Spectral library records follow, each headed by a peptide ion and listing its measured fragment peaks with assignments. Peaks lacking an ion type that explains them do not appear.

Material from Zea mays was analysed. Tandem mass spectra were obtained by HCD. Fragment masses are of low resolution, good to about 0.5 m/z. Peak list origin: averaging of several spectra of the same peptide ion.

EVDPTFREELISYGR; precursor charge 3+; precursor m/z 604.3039
175.2 5 y1
201.2 19 a2
211.1 6 b2-H2O
229.2 2 b2
232.2 4 y2
326.2 3 b3-H2O
395.3 5 y3
482.3 27 y4
483.3 5 y4 13C
595.5 16 y5
596.4 3 y5 13C
635.6 13 y10²⁺
686.1 15 y11²⁺
708.5 7 y6
709.6 2 y6 13C
725.7 12 y12-H2O²⁺
734.6 100 y12²⁺
792.1 23 y13²⁺
837.6 3 y7
956.5 2 b8-H2O
966.6 3 y8
1085.6 8 b9-H2O
1103.6 2 b9
1198.7 5 b10-H2O
Estimated confidence: near certain

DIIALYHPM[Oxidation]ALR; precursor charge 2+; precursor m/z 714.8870
136.0 100 imm Y
157.1 17 y1-H2O
175.1 41 y1
201.2 73 a2
229.2 64 b2
288.3 17 y2
342.3 58 b3
413.3 66 b4
414.2 17 b4 13C
452.3 20 y7²⁺
506.4 35 y4
526.5 18 b5
544.5 32 y9²⁺
601.1 30 y10²⁺
603.4 52 y5
604.5 16 y5 13C
740.5 41 y6
741.5 18 y6 13C
903.5 50 y7
904.5 19 y7 13C
1016.6 23 y8
1087.6 37 y9
Estimated confidence: near certain